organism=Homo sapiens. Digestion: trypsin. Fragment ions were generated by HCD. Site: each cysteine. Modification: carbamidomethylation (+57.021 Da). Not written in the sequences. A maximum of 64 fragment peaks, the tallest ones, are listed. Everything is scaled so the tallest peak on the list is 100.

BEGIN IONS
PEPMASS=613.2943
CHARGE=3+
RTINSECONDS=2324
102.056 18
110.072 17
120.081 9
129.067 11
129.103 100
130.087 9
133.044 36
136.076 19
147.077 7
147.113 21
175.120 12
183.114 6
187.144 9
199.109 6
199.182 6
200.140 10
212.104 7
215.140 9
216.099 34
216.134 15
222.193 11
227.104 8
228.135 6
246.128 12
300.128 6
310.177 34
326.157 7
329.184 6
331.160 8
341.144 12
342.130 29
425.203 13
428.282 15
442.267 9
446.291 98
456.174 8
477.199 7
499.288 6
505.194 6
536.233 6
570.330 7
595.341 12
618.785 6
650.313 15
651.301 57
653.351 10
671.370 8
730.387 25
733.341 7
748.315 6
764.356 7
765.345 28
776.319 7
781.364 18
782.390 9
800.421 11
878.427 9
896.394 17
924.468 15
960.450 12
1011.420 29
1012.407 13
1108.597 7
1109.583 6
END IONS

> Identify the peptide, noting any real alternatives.
AKELGATECINPQ(+0.98)DYK, probability 98%

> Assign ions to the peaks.
- Imm-E, 102.056
- y1-H2O+, 129.103
- y1-NH3+, 130.087
- Imm-C(cam), 133.044
- Imm-Y, 136.076
- y2-NH3++, 147.077
- y1+, 147.113
- b2-NH3+, 183.114
- b2+, 200.140
- y2+, 310.177
- y5++, 326.157
- b3+, 329.184
- internal PQ(+0.98)D, 342.130
- y3+, 425.203
- b4+, 442.267
- internal NPQ(+0.98)D, 456.174
- b5+, 499.288
- internal PQ(+0.98)DY, 505.194
- y4-H2O+, 536.233
- b6+, 570.330
- y5+, 651.301
- b7+, 671.370
- y6-NH3+, 748.315
- y6+, 765.345
- b8+, 800.421
- y7+, 878.427
- b9+, 960.450

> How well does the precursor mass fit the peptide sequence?
The error is +2.5 ppm, given a calculated m/z of 613.2927.

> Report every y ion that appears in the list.
y1, y2, y3, y5, y6 and y7.

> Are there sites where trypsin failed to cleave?
No cut occurred after K2, so the count is 1.